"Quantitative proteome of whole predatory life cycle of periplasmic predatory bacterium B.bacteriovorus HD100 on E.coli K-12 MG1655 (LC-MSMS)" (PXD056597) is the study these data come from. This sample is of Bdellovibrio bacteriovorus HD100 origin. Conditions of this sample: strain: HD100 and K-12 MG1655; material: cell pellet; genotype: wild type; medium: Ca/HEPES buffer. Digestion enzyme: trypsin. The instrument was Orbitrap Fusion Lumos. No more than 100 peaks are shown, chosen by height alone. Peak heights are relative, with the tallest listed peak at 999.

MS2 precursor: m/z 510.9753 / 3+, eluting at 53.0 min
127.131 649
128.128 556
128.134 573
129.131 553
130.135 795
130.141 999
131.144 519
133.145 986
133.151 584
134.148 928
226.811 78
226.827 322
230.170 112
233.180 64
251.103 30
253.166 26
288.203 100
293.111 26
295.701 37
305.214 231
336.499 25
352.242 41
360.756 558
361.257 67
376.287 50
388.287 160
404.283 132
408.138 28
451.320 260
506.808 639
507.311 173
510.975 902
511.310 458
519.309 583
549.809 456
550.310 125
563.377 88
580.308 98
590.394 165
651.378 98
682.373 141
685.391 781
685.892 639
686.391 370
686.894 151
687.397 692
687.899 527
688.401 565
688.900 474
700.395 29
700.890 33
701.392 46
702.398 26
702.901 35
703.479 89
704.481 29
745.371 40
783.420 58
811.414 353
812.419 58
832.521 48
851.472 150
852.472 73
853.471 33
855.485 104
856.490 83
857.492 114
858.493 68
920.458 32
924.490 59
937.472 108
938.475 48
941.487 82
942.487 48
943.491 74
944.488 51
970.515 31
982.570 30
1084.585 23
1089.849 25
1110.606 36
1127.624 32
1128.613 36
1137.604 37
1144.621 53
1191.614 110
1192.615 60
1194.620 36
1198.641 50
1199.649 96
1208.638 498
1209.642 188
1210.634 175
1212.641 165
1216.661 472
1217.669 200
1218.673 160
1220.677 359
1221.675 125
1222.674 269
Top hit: (tmtpro)-VDYELRK(tmtpro)
Probability: 98%
Other contenders: none
Mods: a TMTpro tag on the N-terminus and a TMTpro tag on K7 | Precursor error: -1.4 ppm | Share of listed intensity explained: 54% | Bond coverage: 6 of 6 | Protein's organism: Bdellovibrio bacteriovorus | Observed mass: 1529.904 Da | Residues the ladder does not order: none
Peak annotations: 127.13 [tag reporter] | 128.13 [tag reporter] | 128.13 [tag reporter] | 129.13 [tag reporter] | 130.14 [tag reporter] | 130.14 [tag reporter] | 131.14 [tag reporter] | 133.15 [tag reporter] | 133.15 [tag reporter] | 134.15 [tag reporter] | 295.70 [y2-NH3^2] | 305.21 [tag ion] | 352.24 [y3-NH3^2] | 360.76 [y3^2] | 361.26 [y3^2 isotope] | 376.29 [a1] | 404.28 [b1] | 408.14 [internal DYE] | 451.32 [y1] | 506.81 [y5^2] | 507.31 [y5^2 isotope] | 510.98 [p^3] | 511.31 [p^3 isotope] | 519.31 [b2] | 590.39 [y2-NH3] | 682.37 [b3] | 703.48 [y3-NH3] | 704.48 [y3-NH3 isotope] | 783.42 [a4] | 811.41 [b4] | 812.42 [b4 isotope] | 832.52 [y4-NH3] | 924.49 [b5] | 1110.61 [y6-NH3]